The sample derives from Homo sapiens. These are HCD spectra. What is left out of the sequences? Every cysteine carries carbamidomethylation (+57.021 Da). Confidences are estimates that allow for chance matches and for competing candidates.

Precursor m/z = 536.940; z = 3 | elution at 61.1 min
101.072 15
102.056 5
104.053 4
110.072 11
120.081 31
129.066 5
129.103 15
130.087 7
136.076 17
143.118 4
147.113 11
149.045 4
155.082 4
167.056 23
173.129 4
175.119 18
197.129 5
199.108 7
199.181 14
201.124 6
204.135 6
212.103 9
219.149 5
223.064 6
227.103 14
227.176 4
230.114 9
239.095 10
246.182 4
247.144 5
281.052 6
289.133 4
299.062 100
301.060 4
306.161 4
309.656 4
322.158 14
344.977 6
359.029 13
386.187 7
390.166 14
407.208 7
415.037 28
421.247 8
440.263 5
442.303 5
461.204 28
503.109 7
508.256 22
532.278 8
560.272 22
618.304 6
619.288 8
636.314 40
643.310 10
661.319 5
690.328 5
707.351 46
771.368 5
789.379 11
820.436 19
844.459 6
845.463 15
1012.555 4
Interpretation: PEYAVTQLAQTTMR - 99%
Mods: none
Formula: C69H113N19O23S
Monoisotopic mass: 1607.7977 Da
Bonds covered: 12 of 13
From protein: Stomatin-like protein 2, mitochondrial (STOML2, Q9UJZ1)
Observed mass: 1607.798 Da
Order taken from the database: P1-E2
Peak labels:
mz,ion
101.072,immonium Q
102.056,immonium E
104.053,immonium M
136.076,immonium Y
173.129,VT-28 internal
175.119,y1
199.108,a2
201.124,VT internal
212.103,TQ-18 internal
227.103,b2
230.114,TQ internal
289.133,y2-17
306.161,y2
309.656,y5-18^2
390.166,b3
407.208,y3
461.204,b4
508.256,y4
532.278,a5
560.272,b5
618.304,y5-18
619.288,y5-17
636.314,y5
643.310,b6-18
661.319,b6
690.328,y6-17
707.351,y6
771.368,b7-18
789.379,b7
820.436,y7